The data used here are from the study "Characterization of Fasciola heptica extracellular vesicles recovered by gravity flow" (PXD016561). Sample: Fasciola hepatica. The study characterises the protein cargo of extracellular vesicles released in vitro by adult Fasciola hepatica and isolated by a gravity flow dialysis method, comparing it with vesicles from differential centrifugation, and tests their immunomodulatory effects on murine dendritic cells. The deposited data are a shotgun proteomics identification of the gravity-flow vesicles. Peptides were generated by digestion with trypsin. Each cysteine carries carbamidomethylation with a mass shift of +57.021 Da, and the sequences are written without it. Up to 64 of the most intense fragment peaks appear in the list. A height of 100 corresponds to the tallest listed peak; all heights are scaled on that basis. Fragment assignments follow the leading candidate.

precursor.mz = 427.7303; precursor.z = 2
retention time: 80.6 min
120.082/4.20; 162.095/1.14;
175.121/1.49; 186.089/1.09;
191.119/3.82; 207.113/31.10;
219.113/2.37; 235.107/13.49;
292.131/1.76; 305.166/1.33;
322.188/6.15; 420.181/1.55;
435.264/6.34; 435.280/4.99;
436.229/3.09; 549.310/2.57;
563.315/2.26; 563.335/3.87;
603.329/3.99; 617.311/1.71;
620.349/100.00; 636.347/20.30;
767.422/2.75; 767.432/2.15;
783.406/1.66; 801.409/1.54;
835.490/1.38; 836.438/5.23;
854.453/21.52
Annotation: [(175.121, "y1"), (322.188, "y2"), (435.264, "y3"), (563.335, "y4"), (620.349, "y5"), (767.422, "y6"), (235.107, "b2"), (292.131, "b3"), (420.181, "b4"), (305.166, "y2-NH3"), (603.329, "y5-NH3"), (207.113, "a2"), (854.453, "parent"), (186.089, "int GQ"), (120.082, "imm(F)")]
Match: SFGQLFR (near certain, 99%)
PTMs: none | Formula: C40H59N11O10 | Calculated mass: 853.4446 Da | Matched intensity: 79% | Protein: DH domain-containing protein (D915_006181, A0A4E0RR91) | Protein positions: 326-332 | Precursor neutral mass: 853.446 Da | Order taken from the database: none